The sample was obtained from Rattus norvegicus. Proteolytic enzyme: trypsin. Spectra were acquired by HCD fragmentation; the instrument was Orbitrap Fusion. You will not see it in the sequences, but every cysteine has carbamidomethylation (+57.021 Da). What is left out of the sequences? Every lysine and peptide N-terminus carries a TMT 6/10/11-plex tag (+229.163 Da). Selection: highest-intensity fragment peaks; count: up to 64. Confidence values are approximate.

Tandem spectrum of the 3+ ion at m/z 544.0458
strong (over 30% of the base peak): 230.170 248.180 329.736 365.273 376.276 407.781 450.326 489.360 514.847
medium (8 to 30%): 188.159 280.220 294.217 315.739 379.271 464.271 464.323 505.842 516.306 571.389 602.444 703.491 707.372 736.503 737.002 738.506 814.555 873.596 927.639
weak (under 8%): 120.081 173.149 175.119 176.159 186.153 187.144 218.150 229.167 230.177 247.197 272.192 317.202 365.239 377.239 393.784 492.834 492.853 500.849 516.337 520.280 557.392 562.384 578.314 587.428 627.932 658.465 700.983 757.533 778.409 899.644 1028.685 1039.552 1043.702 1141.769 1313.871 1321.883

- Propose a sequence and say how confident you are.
  KAVGITLIK
ID confidence: high, 99%

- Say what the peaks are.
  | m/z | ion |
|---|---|
| 230.170 | whole tag |
| 407.781 | b4²⁺ |
| 376.276 | y1 |
| 514.847 | b6²⁺ |
| 489.360 | y2 |
| 329.736 | b2²⁺ |
| 703.491 | y4 |
| 464.323 | b5²⁺ |
| 379.271 | b3²⁺ |
| 602.444 | y3 |
| 505.842 | b6-H2O²⁺ |
| 571.389 | b7²⁺ |
| 873.596 | y6 |
| 814.555 | b4 |
| 294.217 | b1²⁺ |
| 927.639 | b5 |
| 1028.685 | b6 |
| 1043.702 | y8 |
| 562.384 | b7-H2O²⁺ |
| 587.428 | b1 |
| 658.465 | b2 |
| 899.644 | a5 |
| 757.533 | b3 |
| 627.932 | b8²⁺ |
| 1141.769 | b7 |

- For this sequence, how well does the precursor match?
  Error in ppm: -0.4 (calculated m/z 544.0460).

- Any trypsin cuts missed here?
  missed=1; after K1.

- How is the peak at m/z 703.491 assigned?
  Peak m/z 703.491 -> y4: the last 4 residues (TLIK), charge 1+.